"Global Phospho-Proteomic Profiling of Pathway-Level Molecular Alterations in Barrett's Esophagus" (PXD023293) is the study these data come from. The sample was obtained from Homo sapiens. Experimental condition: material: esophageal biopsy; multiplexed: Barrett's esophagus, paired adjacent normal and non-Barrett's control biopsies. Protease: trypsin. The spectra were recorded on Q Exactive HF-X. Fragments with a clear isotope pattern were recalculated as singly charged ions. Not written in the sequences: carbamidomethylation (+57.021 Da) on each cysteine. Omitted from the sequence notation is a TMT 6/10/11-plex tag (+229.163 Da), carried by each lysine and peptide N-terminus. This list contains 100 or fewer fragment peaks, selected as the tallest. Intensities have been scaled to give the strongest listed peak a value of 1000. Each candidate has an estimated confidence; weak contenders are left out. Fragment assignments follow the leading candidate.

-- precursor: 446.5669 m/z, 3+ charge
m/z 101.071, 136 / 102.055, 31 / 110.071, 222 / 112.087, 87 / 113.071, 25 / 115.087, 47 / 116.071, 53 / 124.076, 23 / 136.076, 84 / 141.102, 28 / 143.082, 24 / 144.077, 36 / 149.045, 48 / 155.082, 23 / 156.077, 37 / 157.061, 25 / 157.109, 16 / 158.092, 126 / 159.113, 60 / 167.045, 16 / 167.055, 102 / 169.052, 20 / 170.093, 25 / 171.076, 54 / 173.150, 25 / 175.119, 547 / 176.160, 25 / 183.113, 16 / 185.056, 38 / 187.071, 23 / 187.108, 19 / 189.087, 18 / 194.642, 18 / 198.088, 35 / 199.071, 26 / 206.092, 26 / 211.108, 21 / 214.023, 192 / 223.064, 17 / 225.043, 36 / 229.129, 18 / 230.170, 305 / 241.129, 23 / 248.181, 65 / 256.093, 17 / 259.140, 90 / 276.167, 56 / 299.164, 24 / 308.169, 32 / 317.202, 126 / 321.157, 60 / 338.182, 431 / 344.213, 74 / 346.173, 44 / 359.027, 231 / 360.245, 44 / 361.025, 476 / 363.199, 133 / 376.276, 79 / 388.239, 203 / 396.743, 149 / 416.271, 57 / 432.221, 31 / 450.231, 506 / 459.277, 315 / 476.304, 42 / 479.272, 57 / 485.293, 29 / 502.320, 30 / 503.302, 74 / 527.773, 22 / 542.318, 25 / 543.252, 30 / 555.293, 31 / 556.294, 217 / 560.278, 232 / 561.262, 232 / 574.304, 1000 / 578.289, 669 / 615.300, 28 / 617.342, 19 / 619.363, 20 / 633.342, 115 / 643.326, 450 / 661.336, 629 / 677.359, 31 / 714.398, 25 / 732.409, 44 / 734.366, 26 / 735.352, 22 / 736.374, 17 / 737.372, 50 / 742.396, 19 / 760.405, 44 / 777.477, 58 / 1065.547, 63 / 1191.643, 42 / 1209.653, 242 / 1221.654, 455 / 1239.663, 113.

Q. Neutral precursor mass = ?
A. 1336.679 Da, found by subtracting 1.00728 from the m/z and multiplying the difference by 3.

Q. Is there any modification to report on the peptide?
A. No, none.

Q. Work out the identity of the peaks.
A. {"175.119": "y1", "276.167": "y2", "363.199": "y3", "450.231": "y4", "578.289": "y5", "677.359": "y6", "317.202": "b1", "388.239": "b2", "459.277": "b3", "574.304": "b4", "661.336": "b5", "760.405": "b6", "157.109": "y1-18", "158.092": "y1-17", "259.140": "y2-17", "346.173": "y3-17", "432.221": "y4-18", "560.278": "y5-18", "561.262": "y5-17", "556.294": "b4-18", "643.326": "b5-18", "742.396": "b6-18", "360.245": "a2", "633.342": "a5", "732.409": "a6", "115.087": "int AA-28", "143.082": "int AA", "159.113": "int SV-28", "171.076": "int ST-18", "187.071": "int AD", "187.108": "int SV", "189.087": "int ST", "101.071": "imm Q", "112.087": "imm R-17", "230.170": "whole tag"}

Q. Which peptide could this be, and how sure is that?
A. SAADSVQSSTR
Estimated confidence: very high
Competing matches: nothing close

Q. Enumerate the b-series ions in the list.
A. b1, b2, b3, b4, b5 and b6.

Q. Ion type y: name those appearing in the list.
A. y1, y2, y3, y4, y5 and y6.

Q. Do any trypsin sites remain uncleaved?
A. Zero missed sites.